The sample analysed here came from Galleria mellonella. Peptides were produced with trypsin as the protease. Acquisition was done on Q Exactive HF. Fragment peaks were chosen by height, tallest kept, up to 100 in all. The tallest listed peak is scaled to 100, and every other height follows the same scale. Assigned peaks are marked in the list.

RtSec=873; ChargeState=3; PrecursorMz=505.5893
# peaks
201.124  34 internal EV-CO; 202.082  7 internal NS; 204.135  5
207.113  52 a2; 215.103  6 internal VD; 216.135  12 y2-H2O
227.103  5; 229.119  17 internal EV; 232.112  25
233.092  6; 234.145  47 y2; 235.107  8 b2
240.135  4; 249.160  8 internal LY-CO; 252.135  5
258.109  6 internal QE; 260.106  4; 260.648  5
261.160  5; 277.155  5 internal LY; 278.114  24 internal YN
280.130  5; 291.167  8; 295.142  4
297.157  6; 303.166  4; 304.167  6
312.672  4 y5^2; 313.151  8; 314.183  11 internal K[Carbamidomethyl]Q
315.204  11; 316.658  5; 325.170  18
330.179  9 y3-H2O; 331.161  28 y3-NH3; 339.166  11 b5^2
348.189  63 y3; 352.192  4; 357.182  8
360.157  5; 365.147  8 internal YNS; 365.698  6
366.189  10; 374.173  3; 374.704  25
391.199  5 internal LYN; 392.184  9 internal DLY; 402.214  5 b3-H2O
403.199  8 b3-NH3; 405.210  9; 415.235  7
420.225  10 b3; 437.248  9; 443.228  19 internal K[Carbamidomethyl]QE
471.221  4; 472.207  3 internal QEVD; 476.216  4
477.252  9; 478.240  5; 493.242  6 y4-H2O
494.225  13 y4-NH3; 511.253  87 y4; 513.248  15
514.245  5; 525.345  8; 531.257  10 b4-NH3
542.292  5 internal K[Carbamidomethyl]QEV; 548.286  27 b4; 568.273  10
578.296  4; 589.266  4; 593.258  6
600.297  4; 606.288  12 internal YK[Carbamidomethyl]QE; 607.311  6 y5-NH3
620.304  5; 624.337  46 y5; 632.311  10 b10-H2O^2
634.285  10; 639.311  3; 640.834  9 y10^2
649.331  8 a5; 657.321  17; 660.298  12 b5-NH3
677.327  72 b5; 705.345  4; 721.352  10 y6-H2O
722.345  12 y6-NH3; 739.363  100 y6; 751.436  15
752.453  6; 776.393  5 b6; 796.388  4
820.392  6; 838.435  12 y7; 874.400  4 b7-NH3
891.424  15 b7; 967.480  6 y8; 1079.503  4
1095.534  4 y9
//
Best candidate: AYK[Carbamidomethyl]QEVDLYNSK
Probability: 80%
Alternatives: [Carbamidomethyl]-AYKQEVDLYNSK [5%]
Too few site-determining ions to place the modification firmly.
Measured neutral mass: 1513.746 Da